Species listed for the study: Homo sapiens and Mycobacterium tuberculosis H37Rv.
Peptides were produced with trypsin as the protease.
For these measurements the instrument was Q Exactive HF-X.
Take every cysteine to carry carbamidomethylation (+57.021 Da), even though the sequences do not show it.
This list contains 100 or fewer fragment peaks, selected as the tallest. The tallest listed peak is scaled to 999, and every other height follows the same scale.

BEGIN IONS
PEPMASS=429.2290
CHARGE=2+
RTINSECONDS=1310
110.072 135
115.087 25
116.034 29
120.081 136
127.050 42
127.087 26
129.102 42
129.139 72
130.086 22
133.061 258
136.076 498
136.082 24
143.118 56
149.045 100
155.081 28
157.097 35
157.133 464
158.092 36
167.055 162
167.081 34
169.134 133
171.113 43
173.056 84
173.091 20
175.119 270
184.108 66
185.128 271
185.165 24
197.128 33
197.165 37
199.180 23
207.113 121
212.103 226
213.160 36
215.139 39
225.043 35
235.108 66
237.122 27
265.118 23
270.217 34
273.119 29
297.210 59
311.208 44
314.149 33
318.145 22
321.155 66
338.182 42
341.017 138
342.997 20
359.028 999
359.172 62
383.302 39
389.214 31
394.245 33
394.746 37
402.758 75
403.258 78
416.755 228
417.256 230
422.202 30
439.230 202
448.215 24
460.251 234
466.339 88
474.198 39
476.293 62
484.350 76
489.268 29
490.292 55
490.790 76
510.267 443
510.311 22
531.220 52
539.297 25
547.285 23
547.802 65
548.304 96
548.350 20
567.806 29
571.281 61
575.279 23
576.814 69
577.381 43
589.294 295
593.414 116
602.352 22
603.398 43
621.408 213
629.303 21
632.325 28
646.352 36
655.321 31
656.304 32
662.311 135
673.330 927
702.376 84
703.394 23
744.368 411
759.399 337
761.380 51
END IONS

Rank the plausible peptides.
LAYATYR (99%)

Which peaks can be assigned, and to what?
y5: 673.330
Imm-Y: 136.076
a2: 157.133
y4: 510.267
y6: 744.368
b2: 185.128
y1: 175.119
y3: 439.230
y2-NH3: 321.155
y2: 338.182
y1-NH3: 158.092
y5-NH3: 656.304
y5-H2O: 655.321
y3-NH3: 422.202

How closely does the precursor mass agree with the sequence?
The m/z should be 429.2294 in theory, so the error is -1.0 ppm.

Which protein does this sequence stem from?
Transaldolase (tal, P9WG33, Mycobacterium tuberculosis), residues 240 to 246.

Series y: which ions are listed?
y1, y2, y3, y4, y5 and y6.

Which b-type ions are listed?
b2.